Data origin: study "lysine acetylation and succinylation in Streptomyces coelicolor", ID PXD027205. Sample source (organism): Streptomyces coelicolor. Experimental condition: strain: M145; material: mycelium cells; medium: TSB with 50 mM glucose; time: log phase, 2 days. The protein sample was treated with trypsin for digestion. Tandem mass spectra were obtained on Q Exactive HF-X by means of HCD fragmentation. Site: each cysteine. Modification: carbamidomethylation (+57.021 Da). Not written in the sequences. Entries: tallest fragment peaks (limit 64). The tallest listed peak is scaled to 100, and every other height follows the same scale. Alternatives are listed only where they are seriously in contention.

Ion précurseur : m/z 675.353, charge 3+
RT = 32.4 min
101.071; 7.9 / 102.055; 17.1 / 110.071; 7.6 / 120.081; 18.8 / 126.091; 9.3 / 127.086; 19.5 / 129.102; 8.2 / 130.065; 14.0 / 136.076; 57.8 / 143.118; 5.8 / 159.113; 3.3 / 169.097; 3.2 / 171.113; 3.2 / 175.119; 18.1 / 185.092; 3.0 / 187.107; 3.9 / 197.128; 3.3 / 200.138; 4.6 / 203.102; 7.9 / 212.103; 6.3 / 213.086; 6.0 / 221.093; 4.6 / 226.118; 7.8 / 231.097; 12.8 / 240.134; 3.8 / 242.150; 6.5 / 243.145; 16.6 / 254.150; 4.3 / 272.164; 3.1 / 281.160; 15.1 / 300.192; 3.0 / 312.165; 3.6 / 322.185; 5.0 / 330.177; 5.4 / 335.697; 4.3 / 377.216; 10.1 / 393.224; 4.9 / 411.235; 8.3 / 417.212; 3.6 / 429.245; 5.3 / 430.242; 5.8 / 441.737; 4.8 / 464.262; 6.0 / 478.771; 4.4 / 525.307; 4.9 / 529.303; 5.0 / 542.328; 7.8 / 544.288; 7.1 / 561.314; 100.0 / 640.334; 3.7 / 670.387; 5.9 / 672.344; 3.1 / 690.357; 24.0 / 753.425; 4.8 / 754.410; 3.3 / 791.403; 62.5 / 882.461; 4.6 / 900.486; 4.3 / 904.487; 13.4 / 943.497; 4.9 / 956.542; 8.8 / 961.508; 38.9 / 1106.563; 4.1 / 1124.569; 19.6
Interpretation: AK[+43.0058]SVLQTEYGLTEPAAFR [medium, 80%]; [+43.0058]-AKSVLQTEYGLTEPAAFR [very low, 10%]
The fragments leave the site open.
Source protein: Transcriptional regulatory protein PdtaR (SCO2013, Q9S2J0); Measured neutral mass: 2023.037 Da
Marked peaks (top candidate):
101.07: Q immonium
102.06: E immonium
120.08: F immonium
136.08: Y immonium
143.12: internal GL-CO
159.11: internal SV-CO
169.10: internal PA
171.11: internal GL
175.12: y1
187.11: internal SV
203.10: internal TE-CO
213.09: internal TE-H2O
221.09: internal YG
226.12: b2-NH3
231.10: internal TE
240.13: internal PAA
242.15: internal LQ
243.15: b2
281.16: y5^2+
300.19: internal SVL
312.17: b3-H2O
322.19: y2
330.18: b3
335.70: b6^2+
377.22: b7-H2O^2+
393.22: y3
411.24: b4-H2O
429.25: b4
441.74: b8-H2O^2+
464.26: y4
525.31: b5-NH3
542.33: b5
544.29: y5-NH3
561.31: y5
670.39: b6
672.34: y6-H2O
690.36: y6
753.43: b7-H2O
754.41: b7-NH3
791.40: y7
882.46: b8-H2O
900.49: b8
904.49: y8
943.50: y9-H2O
961.51: y9
1106.56: y10-H2O
1124.57: y10